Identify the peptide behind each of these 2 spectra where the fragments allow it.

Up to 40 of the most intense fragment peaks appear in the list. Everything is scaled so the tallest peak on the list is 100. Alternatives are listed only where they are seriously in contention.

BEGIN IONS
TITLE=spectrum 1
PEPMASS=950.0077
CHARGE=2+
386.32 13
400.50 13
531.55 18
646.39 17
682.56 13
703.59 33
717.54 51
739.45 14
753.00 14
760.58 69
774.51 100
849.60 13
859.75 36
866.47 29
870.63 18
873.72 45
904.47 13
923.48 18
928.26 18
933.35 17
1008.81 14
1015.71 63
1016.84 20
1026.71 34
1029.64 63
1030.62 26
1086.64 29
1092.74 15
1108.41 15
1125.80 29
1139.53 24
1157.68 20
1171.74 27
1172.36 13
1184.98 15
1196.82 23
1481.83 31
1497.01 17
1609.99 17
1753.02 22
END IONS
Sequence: LSVEEAVAAGVVGGEIQE[Methyl]K, 0.65 / LSVE[Methyl]EAVAAGVVGGEIQEK, 0.05 / LSVEE[Methyl]AVAAGVVGGEIQEK, 0.05
Positional isomers that this scan does not fully resolve.
Peak assignments under the best match:
531.55,y(4)
717.54,y(6)
774.51,y(7)
873.72,y(8)
1029.64,y(10)
1171.74,y(12)
870.63,b(9)
1026.71,b(11)
1125.80,b(12)
1481.83,b(16)
1609.99,b(17)
1753.02,b(18)
1008.81,b(11)-H2O
1030.62,y(10) isotope

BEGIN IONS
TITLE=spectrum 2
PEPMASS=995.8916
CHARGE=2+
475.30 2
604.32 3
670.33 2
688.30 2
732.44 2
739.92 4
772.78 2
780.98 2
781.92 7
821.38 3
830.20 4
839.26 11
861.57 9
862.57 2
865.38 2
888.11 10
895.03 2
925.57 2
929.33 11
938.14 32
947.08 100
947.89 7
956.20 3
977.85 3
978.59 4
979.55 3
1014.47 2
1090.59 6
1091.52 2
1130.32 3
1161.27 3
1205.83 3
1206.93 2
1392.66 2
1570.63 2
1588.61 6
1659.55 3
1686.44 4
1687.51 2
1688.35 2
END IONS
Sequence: TDDT[Phospho]SGEDNDEKEAVASK, 0.80 / TDDTS[Phospho]GEDNDEKEAVASK, 0.15
Positional isomers that this scan does not fully resolve.
Peak assignments under the best match:
475.30,y(5)
604.32,y(6)
732.44,y(7)
861.57,y(8)
1090.59,y(10)
739.92,y(14)^2+
888.11,y(16)^2+
1130.32,b(10)
1686.44,b(15)
821.38,y(15)-H2O^2+
839.26,y(16)-H3PO4^2+
688.30,b(7)-H3PO4
1161.27,b(11)-H3PO4
1588.61,b(15)-H3PO4
947.08,p-H3PO4^2+
862.57,y(8) isotope
1091.52,y(10) isotope
1687.51,b(15) isotope

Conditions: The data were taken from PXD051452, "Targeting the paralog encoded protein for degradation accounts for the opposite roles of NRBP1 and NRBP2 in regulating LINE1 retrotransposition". Sample source (organism): Homo sapiens. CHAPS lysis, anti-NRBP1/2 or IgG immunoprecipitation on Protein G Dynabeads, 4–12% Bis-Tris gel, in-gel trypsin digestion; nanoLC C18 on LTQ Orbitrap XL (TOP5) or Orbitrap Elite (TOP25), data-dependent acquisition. The sample was digested using trypsin. MS2 resolution: low (0.5 m/z tolerance).